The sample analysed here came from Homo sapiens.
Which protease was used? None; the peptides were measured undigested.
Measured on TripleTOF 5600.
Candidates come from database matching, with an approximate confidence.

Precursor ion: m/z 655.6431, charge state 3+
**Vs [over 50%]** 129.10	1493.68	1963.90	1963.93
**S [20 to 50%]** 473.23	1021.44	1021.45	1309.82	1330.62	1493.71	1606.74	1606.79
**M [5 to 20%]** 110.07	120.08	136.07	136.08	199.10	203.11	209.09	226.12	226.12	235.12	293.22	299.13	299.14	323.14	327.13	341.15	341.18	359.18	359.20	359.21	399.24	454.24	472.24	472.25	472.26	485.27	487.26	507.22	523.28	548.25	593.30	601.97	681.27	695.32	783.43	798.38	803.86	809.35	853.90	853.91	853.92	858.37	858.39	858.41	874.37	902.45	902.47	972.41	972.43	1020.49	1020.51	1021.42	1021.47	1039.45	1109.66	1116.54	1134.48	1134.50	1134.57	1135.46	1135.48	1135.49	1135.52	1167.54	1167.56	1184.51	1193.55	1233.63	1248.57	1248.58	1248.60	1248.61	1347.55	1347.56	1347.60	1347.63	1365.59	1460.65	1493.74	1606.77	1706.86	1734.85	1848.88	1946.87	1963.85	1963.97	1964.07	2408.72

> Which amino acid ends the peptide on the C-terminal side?
Lysine [K].

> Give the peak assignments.
120.08	imm(F)
129.10	y1-H2O
136.07	imm(Y)
327.13	internal DNP
341.15	b3-H2O
341.18	y3-H2O
359.20	y3
454.24	b4-H2O
472.24	b4
473.23	y4
548.25	internal FRED
798.38	b6
803.86	b12++
1020.49	y8
1167.54	y9
1248.60	b9
1330.62	y10
1493.68	y11
1606.74	b12
1606.77	y12
1734.85	y13

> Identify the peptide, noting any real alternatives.
  DDKIYYFFREDNPDK	near certain, 99%